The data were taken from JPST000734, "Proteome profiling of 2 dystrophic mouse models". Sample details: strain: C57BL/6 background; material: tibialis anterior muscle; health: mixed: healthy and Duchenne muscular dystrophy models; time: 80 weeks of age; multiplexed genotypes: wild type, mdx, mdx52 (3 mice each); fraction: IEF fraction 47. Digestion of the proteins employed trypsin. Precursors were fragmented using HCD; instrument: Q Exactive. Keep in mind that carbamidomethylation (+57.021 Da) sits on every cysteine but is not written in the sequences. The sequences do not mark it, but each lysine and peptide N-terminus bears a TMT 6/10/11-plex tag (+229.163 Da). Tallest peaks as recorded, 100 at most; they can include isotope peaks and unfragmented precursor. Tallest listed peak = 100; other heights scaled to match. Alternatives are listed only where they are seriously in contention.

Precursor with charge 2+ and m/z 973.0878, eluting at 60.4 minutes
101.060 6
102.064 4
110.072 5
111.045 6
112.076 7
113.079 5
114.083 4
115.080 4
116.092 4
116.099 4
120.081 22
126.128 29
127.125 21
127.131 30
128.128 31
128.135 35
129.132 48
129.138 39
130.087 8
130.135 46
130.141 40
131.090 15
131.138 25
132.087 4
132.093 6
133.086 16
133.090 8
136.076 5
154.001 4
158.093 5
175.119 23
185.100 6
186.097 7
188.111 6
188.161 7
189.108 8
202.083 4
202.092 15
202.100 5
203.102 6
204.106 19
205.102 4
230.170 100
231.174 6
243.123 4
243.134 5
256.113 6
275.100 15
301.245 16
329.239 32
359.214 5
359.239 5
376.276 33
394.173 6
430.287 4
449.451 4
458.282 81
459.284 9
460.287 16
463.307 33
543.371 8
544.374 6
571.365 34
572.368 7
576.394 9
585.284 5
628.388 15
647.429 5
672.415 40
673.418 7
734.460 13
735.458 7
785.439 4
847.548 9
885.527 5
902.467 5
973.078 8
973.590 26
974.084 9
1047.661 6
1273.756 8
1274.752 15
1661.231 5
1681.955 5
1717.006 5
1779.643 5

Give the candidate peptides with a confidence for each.
  VEITPESILSALSK: high, 99%

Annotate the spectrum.
- 126.128: reporter ion
- 127.125: reporter ion
- 127.131: reporter ion
- 128.128: reporter ion
- 128.135: reporter ion
- 129.132: reporter ion
- 129.138: reporter ion
- 130.135: reporter ion
- 130.141: reporter ion
- 131.138: reporter ion
- 230.170: intact tag
- 231.174: intact tag iso1
- 243.134: int. EI
- 301.245: a1
- 329.239: b1
- 376.276: y1
- 430.287: a2
- 458.282: b2
- 459.284: b2 iso1
- 463.307: y2
- 543.371: a3
- 544.374: a3 iso1
- 571.365: b3
- 572.368: b3 iso1
- 576.394: y3
- 647.429: y4
- 672.415: b4
- 673.418: b4 iso1
- 734.460: y5
- 735.458: y5 iso1
- 847.548: y6
- 1047.661: y8
- 1273.756: y10

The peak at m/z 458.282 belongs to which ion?
m/z 458.282, ion b2, the first 2 residues (VE), charge 1+.